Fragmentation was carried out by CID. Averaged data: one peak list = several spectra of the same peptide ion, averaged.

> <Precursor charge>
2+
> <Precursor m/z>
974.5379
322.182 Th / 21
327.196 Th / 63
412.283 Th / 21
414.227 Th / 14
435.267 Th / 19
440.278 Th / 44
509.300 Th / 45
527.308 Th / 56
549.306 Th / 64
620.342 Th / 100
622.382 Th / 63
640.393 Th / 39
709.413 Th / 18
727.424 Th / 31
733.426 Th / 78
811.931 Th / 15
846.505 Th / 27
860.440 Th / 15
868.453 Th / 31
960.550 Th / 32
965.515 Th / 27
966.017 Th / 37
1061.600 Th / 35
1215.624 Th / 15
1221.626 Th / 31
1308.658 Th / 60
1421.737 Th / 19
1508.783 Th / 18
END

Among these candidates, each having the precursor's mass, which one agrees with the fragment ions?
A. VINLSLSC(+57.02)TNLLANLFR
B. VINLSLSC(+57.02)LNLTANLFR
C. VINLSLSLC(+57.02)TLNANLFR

Answer A: VINLSLSC(+57.02)TNLLANLFR. Matched ions (b and y): 19 for A, 15 for B and 14 for C.

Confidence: 99%
What each peak is: 322.182 y2; 435.267 y3; 549.306 y4; 620.342 y5; 733.426 y6; 846.505 y7; 960.550 y8; 1061.600 y9; 1221.626 y10; 1308.658 y11; 1421.737 y12; 1508.783 y13; 868.453 y15++; 327.196 b3; 440.278 b4; 527.308 b5; 640.393 b6; 727.424 b7; 1215.624 b11; 509.300 b5-H2O; 622.382 b6-H2O; 709.413 b7-H2O; 412.283 a4; 965.515 prec-H2O++; 966.017 prec-NH3++